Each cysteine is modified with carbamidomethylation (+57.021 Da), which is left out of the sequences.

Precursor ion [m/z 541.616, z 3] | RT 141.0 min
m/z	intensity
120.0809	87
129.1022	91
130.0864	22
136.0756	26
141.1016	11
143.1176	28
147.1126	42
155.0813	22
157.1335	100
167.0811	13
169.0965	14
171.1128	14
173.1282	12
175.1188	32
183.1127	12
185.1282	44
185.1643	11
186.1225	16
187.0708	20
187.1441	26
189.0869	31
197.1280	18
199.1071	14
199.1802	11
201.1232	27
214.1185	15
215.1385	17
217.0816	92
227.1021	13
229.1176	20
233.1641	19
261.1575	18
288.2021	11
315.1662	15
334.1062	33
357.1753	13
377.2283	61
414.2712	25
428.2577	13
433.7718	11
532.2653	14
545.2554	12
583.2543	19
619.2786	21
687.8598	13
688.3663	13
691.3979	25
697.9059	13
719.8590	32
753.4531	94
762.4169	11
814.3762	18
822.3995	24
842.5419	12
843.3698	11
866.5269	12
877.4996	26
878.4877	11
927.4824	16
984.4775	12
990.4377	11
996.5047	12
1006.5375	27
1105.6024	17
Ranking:
* ALDAM(ox)VDTVTDSLKK (very likely)
Modified residues: oxidation on M5
Chemical formula: C68H119N17O26S
Calculated monoisotopic mass: 1621.8233 Da
Share of listed intensity explained: 27%
Cleavages seen: 5 of 14
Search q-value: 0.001
Measured neutral mass: 1621.826 Da
Residues whose order the peaks leave open: A1-L2, D3-M5, D7-V9, T10-K14
Assigned peaks: {"y1+": 147.1126, "y6+": 691.3979, "y9+": 1006.5375, "y10+": 1105.6024, "y13++": 719.8590, "b2+": 185.1282, "y1-H2O+": 129.1022, "y1-NH3+": 130.0864, "y13-CH4SO++": 687.8598, "a2+": 157.1335, "y13-CH4SO++ M+1": 688.3663}

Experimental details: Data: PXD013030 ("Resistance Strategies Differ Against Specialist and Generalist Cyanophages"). The enzyme used for digestion was trypsin. These are HCD spectra acquired on Q Exactive.